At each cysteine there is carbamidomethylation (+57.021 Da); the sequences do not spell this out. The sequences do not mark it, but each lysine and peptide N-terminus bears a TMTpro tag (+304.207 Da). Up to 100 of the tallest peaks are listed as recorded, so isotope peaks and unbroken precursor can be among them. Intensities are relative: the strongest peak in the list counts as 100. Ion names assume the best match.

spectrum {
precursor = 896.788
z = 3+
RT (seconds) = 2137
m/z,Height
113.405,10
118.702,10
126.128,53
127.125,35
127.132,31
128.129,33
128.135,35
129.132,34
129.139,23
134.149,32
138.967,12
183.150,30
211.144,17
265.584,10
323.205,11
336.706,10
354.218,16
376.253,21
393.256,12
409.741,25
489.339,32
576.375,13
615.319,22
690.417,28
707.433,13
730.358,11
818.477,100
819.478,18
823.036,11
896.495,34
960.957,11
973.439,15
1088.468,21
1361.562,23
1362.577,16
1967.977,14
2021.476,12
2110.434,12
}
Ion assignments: 615.32 y6; 730.36 y7 +D; 973.44 y9 +QD; 1088.47 y10 +D; 1361.56 y13 +SAD; 376.25 b1 +A; 489.34 b2 +L; 576.38 b3 +S; 690.42 b4 +N; 818.48 b5 +Q; 183.15 int. PI-CO; 211.14 int. PI; 126.13 tag reporter; 127.13 tag reporter; 127.13 tag reporter; 128.13 tag reporter; 128.14 tag reporter; 129.13 tag reporter; 129.14 tag reporter; 134.15 tag reporter; 819.48 b5+i; 1362.58 y13+i
Candidates: {"ALSNQPIVTVSADDQDDTANGPR": "90%"}
Modified residues: only the fixed ones
Chemical formula: C105[13C]7H183N31[15N]2O43
Matched intensity: 74%
Protein: Cadherin-11 (Cdh11, P55288)
Protein positions: 504-526
Species: Mus musculus
Residues whose order the peaks leave open: P6-V10, S11-D13, Q15-D16, T18-R23

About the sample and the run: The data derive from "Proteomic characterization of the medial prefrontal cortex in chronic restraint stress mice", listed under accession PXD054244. The biological source of the sample is Mus musculus. Experimental condition: material: medial prefrontal cortex. Cleaved with trypsin. What were the spectra measured on? Orbitrap Fusion Lumos.